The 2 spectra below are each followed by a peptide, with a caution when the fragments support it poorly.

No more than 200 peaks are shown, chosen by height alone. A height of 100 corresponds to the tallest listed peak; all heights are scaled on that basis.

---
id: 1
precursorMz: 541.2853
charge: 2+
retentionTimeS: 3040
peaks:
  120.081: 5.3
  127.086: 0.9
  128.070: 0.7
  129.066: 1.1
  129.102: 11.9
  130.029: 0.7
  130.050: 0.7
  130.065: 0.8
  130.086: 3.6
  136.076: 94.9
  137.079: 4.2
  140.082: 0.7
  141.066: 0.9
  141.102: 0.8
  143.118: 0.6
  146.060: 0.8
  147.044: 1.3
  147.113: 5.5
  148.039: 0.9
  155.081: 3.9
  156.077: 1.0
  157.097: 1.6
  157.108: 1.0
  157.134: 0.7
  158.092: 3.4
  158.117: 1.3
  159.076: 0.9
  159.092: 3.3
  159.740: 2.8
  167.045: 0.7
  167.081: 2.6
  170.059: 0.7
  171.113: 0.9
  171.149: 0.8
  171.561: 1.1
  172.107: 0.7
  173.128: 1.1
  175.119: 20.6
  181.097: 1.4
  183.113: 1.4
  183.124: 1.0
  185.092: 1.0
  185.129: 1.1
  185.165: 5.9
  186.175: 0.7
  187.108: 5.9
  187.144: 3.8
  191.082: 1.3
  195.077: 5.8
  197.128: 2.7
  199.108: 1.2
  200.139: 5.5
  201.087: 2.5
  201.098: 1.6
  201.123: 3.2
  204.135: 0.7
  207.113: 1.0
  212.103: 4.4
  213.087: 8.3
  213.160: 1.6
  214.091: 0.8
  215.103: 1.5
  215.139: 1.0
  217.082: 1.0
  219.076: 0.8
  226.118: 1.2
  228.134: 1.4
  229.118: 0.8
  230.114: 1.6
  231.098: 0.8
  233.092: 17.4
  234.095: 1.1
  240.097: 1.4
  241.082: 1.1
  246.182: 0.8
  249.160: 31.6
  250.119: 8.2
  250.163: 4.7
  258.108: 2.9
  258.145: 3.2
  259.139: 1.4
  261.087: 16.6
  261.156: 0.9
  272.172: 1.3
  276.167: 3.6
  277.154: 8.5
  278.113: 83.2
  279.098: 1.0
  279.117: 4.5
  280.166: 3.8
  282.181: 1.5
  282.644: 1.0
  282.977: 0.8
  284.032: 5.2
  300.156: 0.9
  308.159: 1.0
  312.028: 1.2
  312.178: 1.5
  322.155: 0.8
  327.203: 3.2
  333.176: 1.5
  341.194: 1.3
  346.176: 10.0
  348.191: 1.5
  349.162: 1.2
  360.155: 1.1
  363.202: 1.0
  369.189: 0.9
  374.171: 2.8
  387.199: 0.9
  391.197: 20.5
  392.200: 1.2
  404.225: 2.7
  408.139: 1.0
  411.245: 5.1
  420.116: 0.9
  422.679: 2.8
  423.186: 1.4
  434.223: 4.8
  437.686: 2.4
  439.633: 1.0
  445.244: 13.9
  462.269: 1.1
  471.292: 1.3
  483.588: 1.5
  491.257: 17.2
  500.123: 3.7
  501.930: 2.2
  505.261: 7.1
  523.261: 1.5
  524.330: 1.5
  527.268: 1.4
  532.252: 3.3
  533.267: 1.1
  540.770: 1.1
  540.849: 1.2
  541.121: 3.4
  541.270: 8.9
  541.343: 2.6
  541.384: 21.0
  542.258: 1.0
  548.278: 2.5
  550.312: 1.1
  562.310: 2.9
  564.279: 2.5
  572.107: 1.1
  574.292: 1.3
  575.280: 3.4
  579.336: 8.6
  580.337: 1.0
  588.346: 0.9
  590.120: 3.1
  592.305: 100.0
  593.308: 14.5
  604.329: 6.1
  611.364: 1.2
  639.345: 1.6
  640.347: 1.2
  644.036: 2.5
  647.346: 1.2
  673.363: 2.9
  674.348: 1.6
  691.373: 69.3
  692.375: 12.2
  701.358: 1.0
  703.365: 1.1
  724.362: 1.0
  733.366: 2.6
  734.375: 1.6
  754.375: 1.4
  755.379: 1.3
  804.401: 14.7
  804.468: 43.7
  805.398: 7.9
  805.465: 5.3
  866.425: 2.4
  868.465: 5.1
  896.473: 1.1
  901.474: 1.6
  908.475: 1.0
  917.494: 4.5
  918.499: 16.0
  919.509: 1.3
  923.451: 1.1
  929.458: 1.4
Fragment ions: -
Sequence: unknown

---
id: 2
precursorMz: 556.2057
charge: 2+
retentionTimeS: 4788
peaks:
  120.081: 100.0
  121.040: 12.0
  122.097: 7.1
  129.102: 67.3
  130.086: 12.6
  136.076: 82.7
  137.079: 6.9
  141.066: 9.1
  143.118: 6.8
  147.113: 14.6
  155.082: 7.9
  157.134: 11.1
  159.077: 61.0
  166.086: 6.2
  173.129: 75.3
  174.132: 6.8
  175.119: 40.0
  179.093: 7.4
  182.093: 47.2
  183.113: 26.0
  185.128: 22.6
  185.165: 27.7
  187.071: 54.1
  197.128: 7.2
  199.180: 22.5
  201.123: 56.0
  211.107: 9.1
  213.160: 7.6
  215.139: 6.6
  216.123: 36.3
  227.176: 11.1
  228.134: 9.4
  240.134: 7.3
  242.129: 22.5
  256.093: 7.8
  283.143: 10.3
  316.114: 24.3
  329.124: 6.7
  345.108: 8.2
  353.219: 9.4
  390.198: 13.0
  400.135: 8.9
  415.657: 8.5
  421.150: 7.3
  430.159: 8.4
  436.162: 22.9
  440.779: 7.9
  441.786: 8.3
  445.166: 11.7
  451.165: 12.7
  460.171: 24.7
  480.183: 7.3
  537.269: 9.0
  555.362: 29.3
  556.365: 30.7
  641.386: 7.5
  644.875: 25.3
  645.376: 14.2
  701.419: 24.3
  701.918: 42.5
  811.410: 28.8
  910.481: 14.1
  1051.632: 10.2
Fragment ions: -
Sequence: unassigned

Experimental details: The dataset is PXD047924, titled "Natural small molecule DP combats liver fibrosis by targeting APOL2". The sample analysed here came from Homo sapiens. LX-2 cells or lysates labeled with DP-PT probe (±DP competitor), UV 365 nm crosslinking, click chemistry with biotin-PEG4-azide, streptavidin pull-down, SDS-PAGE, in-gel digestion, nanoLC-MS/MS on Q Exactive Plus. The sample: strain: LX-2; material: hepatic stellate cell lysate (in vitro labeling); comparison: 10 µM DP-PT probe versus no-probe control. Digestion: trypsin. For these spectra the fragmentation method was HCD.